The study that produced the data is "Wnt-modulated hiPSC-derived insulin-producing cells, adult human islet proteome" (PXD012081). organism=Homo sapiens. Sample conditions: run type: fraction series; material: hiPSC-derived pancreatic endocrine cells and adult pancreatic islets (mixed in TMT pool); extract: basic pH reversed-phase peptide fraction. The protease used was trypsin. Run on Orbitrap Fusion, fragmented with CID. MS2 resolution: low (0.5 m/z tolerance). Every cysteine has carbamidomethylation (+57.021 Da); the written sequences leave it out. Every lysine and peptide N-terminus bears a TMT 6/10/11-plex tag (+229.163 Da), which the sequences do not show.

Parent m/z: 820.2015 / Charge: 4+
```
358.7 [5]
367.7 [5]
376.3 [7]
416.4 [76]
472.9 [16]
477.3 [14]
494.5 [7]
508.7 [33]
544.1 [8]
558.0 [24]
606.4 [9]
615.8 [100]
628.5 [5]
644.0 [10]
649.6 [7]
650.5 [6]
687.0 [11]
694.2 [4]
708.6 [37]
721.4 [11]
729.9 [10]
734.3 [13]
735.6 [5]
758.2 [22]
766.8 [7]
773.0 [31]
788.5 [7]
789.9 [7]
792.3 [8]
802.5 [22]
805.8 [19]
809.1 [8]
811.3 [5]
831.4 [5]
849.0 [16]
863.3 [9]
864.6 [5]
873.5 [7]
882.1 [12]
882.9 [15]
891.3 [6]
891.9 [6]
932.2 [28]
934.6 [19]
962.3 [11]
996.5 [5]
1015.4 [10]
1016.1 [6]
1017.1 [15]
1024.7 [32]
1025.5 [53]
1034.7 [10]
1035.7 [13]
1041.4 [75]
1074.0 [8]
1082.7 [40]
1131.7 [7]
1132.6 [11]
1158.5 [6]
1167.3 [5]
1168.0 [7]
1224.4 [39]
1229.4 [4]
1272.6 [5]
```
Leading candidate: KEDIAVN[Deamidated]GEVEGKEEVEQETK
Probability: 95%
Mods: deamidation on N7; Monoisotopic mass: 3276.7748 Da; Precursor error: +0.6 ppm; Explained intensity: 58%; Cleavages seen: 16 of 20; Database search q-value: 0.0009; Protein: Neurofilament medium polypeptide (NEFM, P07197); Position in protein: 797-817; Taxon: Homo sapiens; Residues the ladder does not order: K1-D3, E11-K13
Annotated peaks: 416.4 b3 2+; 1025.5 y14 2+; 1082.7 y15 2+; 1224.4 y18 2+; 708.6 b9 2+; 508.7 b5 2+; 773.0 b15 3+; 932.2 y12 2+; 558.0 b6 2+; 758.2 b10 2+; 805.8 b16 3+; 934.6 b19 3+; 472.9 b4 2+; 849.0 b17 3+ or y19-H2O 3+; 882.9 y11 2+; 477.3 y2; 734.3 y4; 687.0 b13 3+; 1132.6 y16 2+; 962.3 y6; 644.0 b8 2+; 729.9 b14 3+; 606.4 y3; 863.3 y5; 809.1 y10-H2O 2+; 873.5 y11-H2O 2+; 376.3 y1; 1016.1 y14-H2O 2+; 831.4 b3; 367.7 y4 2+; 996.5 y13 2+